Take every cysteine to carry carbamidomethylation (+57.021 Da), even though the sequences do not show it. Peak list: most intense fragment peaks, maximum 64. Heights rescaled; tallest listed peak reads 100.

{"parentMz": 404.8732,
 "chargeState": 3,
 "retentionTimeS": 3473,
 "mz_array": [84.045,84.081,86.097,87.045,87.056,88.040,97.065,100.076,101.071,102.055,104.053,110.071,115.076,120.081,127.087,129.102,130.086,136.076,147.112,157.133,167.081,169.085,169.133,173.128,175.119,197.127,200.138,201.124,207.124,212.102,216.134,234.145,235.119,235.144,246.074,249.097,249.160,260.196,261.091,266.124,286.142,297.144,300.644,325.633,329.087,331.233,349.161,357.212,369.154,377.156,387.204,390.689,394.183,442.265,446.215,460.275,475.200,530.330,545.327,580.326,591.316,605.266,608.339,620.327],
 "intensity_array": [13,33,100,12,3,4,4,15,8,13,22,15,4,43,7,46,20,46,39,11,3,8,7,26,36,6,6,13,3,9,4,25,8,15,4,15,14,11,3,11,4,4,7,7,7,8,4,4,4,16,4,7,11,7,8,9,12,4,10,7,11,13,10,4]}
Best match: QHQLDMEALK
Confidence: firm
Elemental formula: C51H85N15O17S; Precursor error: +0.8 ppm; Intensity explained: 49%; Bond coverage: 7 of 9; Source protein: TRIO and F-actin-binding protein (Triobp, Q99KW3); Location: 1840-1849; Species: Mus musculus; Stretches of unproven order: Q1-H2, L4-D5
Peak labels: y(1) at 147.112, y(2) at 260.196, y(3) at 331.233, y(4) at 460.275, y(5) at 591.316, b(2) at 266.124, b(3) at 394.183, y(1)-H2O at 129.102, y(1)-NH3 at 130.086, y(4)-H2O at 442.265, b(2)-NH3 at 249.097, b(3)-NH3 at 377.156, b(5)-NH3 at 605.266, a(1) at 101.071, immonium E-H2O at 84.045, immonium K-NH3 at 84.081, immonium L/I at 86.097, immonium D at 88.040, immonium E at 102.055, immonium M at 104.053, immonium H at 110.071

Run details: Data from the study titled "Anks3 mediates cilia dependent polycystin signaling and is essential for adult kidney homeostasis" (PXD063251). Taxon: Mus musculus. The study asks how Anks3 mediates cilia-dependent polycystin signaling in the kidney. Anks3 was immunoprecipitated from primary kidney cell cultures of an inducible Pkd1 conditional mouse line, with (Pkd1 knockout) or without (wild type) in vitro doxycycline induction, three mice each. The Anks3 interactors and phosphorylation changes were compared by label-free proteomics. Conditions of this sample: strain: Pkd1 flox/flox; Pax8rtTA; TetOCre; material: primary kidney cell culture; extract: anti-Anks3 immunoprecipitate, 75 kDa gel band. Digestion of the proteins employed trypsin. What were the spectra measured on? Q Exactive Plus.